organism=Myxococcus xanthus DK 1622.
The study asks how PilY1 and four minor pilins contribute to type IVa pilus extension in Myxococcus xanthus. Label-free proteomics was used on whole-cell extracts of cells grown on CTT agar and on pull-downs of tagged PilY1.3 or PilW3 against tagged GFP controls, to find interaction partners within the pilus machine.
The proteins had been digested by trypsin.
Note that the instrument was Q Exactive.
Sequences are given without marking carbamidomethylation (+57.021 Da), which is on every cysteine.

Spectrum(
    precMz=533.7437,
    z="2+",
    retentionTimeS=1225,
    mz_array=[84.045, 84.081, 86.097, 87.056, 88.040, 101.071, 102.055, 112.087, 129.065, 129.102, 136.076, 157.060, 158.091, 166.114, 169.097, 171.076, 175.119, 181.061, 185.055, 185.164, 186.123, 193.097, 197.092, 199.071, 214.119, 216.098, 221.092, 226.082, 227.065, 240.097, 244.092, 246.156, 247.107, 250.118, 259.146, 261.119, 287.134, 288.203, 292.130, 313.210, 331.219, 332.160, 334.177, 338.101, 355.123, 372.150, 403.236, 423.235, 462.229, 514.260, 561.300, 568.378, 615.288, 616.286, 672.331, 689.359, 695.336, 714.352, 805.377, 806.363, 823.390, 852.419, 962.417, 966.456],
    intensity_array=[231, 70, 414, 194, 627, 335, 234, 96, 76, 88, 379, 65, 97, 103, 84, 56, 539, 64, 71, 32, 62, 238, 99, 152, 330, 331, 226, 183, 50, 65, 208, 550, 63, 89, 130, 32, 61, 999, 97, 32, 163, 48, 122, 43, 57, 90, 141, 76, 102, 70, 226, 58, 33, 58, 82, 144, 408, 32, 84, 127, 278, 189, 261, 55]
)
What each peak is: 84.045 Imm-E-H2O, 86.097 Imm-L/I, 87.056 a1, 88.040 Imm-D, 101.071 Imm-Q, 102.055 Imm-E, 112.087 Imm-R-NH3, 136.076 Imm-Y, 158.091 y1-NH3, 175.119 y1, 216.098 a2, 226.082 b2-H2O, 227.065 b2-NH3, 244.092 b2, 288.203 y2, 292.130 int QY, 355.123 b3-NH3, 372.150 b3, 514.260 y4-H2O, 695.336 y5, 805.377 y6-H2O, 806.363 y6-NH3, 823.390 y6
Peptide matches: {"NEQYEDLR": "99%"}
Mods: none
Precursor mass error: +0.1 ppm
Intensity explained: 57%
From protein: fructose-bisphosphate aldolase (MXAN_3743, Q1D5Z8)
Protein positions: 165-172
Organism: Myxococcus xanthus
Measured neutral mass: 1065.473 Da